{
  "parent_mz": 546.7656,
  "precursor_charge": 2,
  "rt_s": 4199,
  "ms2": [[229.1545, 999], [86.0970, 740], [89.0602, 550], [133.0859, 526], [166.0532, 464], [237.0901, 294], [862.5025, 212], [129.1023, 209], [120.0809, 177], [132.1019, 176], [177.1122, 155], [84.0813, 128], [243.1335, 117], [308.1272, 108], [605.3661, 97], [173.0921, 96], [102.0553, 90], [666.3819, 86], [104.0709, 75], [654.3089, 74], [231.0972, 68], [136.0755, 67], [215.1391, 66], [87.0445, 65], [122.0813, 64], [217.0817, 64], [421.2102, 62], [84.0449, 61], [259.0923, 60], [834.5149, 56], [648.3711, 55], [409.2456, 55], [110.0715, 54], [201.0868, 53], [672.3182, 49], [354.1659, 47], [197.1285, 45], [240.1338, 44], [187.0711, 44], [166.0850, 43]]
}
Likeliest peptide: EELSNVLAAM[Oxidation], probability 0.99
Calculated monoisotopic mass: 1091.5169 Da | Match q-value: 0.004 | Protein's organism: Homo sapiens | Precursor neutral mass: 1091.517 Da | Stretches of unproven order: L3-V6
Identified fragments: immonium L/I (86.10); y1 (166.05); y2 (237.09); y3 (308.13); y2-64 (173.09); a1 (102.06); b6-18 (654.31); a2 (231.10); y4 (421.21); immonium E-18 (84.04); b2 (259.09); b6 (672.32); b3-18 (354.17)

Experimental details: Sample from Homo sapiens. Conditions of this sample: strain: HMy2.C1R transfected with HLA-B*40:02; material: B lymphoblastoid cells; extract: HLA class I-bound peptides (W6/32 immunoaffinity, acid elution). The peptides were analyzed without enzymatic digestion. Peptides were fragmented with HCD and the spectra were recorded on Q Exactive.